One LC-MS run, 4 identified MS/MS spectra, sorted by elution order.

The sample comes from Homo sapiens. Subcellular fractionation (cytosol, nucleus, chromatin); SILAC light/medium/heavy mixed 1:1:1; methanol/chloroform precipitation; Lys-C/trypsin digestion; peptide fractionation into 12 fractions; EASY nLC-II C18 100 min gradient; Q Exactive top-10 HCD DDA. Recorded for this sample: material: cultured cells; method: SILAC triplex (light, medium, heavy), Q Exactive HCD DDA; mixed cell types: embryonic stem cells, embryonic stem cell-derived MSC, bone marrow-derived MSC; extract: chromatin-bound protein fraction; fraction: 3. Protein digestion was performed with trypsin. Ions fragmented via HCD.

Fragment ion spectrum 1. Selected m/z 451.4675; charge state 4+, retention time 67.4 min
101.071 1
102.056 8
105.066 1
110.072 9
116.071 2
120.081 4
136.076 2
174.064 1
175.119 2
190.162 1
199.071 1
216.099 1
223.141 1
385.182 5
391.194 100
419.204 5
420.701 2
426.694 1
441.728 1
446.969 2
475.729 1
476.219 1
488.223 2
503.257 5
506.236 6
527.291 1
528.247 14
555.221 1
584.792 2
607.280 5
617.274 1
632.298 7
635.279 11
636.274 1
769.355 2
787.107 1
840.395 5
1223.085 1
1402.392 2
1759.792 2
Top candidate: RFDSELSQAHEEAQR
Confidence in the match: very high, 99%
Modified residues: none | Molecular formula: C74H115N25O28 | Neutral mass: 1801.841 Da
What each peak is: 175.12: y1; 503.26: y4; 632.30: y5; 769.36: y6; 385.18: y6 2+; 840.40: y7; 420.70: y7 2+; 528.25: y9 2+; 584.79: y10 2+; 419.20: b3; 506.24: b4; 635.28: b5; 475.73: y8-H2O 2+; 476.22: y8-NH3 2+; 488.22: b4-H2O; 617.27: b5-H2O; 607.28: a5; 216.10: int SQ; 101.07: Q immonium; 102.06: E immonium; 110.07: H immonium; 120.08: F immonium

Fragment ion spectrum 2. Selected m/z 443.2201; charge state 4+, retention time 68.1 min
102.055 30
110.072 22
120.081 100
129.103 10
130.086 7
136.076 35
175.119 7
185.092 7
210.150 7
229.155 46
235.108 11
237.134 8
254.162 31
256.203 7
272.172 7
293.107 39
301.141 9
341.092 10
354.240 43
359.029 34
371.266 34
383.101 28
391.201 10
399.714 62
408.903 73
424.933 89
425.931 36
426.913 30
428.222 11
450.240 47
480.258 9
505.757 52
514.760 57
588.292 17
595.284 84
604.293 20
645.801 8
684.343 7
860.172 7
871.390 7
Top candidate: RPPEDFETPSGERPR
Confidence in the match: very high, 99%
Modified residues: none | Molecular formula: C75H116N24O26 | Neutral mass: 1768.851 Da
What each peak is: 175.12: y1; 272.17: y2; 399.71: y7 2+; 450.24: y8 2+; 514.76: y9 2+; 588.29: y10 2+; 645.80: y11 2+; 254.16: b2; 480.26: b4; 595.28: b5; 871.39: b7; 684.34: y6-NH3; 391.20: y7-NH3 2+; 505.76: y9-H2O 2+; 237.13: b2-NH3; 185.09: int PS; 102.06: E immonium; 120.08: F immonium

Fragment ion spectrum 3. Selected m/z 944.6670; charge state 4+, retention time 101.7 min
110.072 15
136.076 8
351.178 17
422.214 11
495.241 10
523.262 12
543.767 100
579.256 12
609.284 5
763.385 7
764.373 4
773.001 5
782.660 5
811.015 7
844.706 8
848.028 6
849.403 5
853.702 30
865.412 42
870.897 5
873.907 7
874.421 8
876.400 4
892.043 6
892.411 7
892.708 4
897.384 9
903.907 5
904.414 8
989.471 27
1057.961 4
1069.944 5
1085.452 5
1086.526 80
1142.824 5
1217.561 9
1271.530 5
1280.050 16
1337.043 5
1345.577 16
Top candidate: VNHATPSAAYAHSADRDWYSDNEMPPEALSQGC[Carbamidomethyl]K
Confidence in the match: high, 90%
Modified residues: carbamidomethylation on C33 | Molecular formula: C160H235N47O56S2 | Neutral mass: 3774.639 Da
What each peak is: 579.26: y5; 763.39: y7; 892.41: y8; 989.47: y9; 495.24: y9 2+; 1086.53: y10; 543.77: y10 2+; 1217.56: y11; 609.28: y11 2+; 351.18: b3; 422.21: b4; 523.26: b5; 1280.05: b23 2+; 853.70: b23 3+; 1345.58: b24 2+; 897.38: b24 3+; 873.91: b17-H2O 2+; 1271.53: b23-NH3 2+; 110.07: H immonium; 136.08: Y immonium

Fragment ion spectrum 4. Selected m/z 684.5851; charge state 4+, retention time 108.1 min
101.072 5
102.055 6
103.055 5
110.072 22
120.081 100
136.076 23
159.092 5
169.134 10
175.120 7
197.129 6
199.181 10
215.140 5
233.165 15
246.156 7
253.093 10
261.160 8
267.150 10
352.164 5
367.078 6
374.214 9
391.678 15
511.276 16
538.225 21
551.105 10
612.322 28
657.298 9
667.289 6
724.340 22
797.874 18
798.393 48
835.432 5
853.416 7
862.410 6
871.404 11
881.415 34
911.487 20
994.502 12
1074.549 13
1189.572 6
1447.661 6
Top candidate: HDVGEFPVLFFGSNDYLWTHQAR
Confidence in the match: very high, 99%
Modified residues: none | Molecular formula: C128H175N33O35 | Neutral mass: 2734.311 Da
What each peak is: 175.12: y1; 246.16: y2; 374.21: y3; 511.28: y4; 612.32: y5; 798.39: y6; 911.49: y7; 1074.55: y8; 1189.57: y9; 1447.66: y12; 724.34: y12 2+; 797.87: y13 2+; 871.40: y14 2+; 253.09: b2; 352.16: b3; 538.23: b5; 391.68: b7 2+; 881.42: b8; 994.50: b9; 862.41: y14-H2O 2+; 667.29: b6-H2O; 853.42: a8; 169.13: int PV-CO; 197.13: int PV; 233.17: int LF-CO; 261.16: int LF; 101.07: Q immonium; 102.06: E immonium; 110.07: H immonium; 120.08: F immonium; 136.08: Y immonium; 159.09: W immonium